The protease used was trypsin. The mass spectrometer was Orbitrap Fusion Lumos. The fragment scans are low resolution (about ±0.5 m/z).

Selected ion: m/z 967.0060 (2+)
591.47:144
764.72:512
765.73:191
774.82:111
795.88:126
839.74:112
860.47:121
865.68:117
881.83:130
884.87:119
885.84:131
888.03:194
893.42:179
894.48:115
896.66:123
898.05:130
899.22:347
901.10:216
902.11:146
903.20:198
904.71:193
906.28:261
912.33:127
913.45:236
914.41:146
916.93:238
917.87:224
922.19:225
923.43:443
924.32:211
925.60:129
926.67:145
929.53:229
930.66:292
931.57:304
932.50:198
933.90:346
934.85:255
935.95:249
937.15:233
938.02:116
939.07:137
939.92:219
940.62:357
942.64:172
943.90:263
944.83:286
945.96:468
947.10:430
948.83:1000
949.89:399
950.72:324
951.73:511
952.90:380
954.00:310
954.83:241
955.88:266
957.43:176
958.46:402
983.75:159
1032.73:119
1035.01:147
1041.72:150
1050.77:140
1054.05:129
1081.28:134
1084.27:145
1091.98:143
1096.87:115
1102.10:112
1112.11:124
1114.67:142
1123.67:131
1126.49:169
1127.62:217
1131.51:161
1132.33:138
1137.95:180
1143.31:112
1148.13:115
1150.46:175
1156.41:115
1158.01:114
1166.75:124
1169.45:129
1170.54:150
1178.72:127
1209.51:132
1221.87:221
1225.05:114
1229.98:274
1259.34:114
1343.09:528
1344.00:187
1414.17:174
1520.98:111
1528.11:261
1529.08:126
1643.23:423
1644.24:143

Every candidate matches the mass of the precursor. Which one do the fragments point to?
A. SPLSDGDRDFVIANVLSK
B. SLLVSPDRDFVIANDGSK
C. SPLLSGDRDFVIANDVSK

Candidate B.

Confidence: 90%
Labelled peaks:
591.47  y6
764.72  b14++
950.72  y9
958.46  parent-H2O++
983.75  b9
1221.87  y11
1229.98  b11
1343.09  b12
1344.00  b12 isotope
1414.17  b13
1520.98  y14
1528.11  b14
1529.08  b14 isotope
1643.23  b15
1644.24  b15 isotope